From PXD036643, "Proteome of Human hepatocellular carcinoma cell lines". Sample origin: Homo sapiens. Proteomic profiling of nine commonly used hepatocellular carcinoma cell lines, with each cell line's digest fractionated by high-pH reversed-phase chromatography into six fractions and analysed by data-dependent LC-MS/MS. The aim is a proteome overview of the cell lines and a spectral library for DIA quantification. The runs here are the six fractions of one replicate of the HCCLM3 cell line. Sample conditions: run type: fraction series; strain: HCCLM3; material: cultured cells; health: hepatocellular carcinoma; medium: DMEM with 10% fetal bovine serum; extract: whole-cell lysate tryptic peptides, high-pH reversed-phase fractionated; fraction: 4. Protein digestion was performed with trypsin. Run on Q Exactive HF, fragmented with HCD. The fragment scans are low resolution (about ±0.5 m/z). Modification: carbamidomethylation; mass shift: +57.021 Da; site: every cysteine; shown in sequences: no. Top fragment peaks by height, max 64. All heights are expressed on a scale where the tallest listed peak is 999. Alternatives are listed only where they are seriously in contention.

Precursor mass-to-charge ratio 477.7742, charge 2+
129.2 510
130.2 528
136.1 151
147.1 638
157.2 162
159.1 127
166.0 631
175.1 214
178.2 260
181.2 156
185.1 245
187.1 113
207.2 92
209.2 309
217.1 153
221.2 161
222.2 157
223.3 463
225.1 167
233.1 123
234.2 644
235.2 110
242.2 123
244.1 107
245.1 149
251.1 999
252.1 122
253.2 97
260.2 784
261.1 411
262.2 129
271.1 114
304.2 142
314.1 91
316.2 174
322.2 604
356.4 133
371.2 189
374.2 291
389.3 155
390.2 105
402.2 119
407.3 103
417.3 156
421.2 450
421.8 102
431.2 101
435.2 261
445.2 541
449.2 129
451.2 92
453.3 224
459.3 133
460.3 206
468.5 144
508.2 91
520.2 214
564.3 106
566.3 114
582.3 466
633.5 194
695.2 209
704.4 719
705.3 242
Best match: LHAIMEIK 99%
Modifications: none | Elemental formula: C43H75N11O11S | Calculated mass: 953.5368 Da | Intensity explained: 44% | Bonds covered: 7 of 7 | Organism: Homo sapiens | Termini: one end was not made by the enzyme | Residues the ladder does not order: none
Peak identities: y1-18 (129.2), y1 (147.1), a2 (223.3), b2-18 (233.1), y2-18 (242.2), b2 (251.1), y2 (260.2), b3-18 (304.2), b3 (322.2), y3-18 (371.2), y3 (389.3), y7^2 (421.2), b4 (435.2), y4 (520.2), b5 (566.3), y5 (633.5), b6 (695.2), y6 (704.4), y6 isotope (705.3)